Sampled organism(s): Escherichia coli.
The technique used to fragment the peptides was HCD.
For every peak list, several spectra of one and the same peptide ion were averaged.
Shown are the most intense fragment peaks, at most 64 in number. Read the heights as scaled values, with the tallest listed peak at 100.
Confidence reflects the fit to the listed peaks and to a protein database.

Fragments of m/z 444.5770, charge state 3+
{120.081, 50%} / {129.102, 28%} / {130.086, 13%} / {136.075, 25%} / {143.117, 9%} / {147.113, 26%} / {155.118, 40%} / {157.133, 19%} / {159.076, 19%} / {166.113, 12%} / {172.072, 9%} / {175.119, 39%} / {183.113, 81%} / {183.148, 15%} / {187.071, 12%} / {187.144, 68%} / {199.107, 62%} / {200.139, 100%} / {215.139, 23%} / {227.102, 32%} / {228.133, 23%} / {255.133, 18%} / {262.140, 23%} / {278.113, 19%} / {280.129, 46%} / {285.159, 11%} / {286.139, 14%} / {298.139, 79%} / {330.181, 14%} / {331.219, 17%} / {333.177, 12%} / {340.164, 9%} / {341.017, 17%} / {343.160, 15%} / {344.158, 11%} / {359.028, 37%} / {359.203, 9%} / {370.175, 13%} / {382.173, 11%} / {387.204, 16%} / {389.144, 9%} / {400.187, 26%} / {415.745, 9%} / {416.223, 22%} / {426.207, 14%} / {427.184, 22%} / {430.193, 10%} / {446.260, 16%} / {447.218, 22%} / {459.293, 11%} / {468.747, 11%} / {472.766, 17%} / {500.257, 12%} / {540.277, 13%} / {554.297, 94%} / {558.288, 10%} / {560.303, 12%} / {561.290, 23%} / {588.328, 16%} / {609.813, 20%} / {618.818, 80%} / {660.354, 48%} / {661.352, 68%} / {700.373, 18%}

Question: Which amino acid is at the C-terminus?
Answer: Residue: lysine (K).

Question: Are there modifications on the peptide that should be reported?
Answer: No, none.

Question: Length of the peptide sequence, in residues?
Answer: The peptide has 13 residues.

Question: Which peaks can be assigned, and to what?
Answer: {"661.352": "y6", "187.144": "a2", "129.102": "y1-H2O", "147.113": "y1", "215.139": "b2", "447.218": "y4", "540.277": "b6-H2O", "130.086": "y1-NH3", "560.303": "y5", "333.177": "y3", "430.193": "y4-NH3", "558.288": "b6"}

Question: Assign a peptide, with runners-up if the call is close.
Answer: TIASNAITINGEK [99%]

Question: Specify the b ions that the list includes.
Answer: b2 and b6.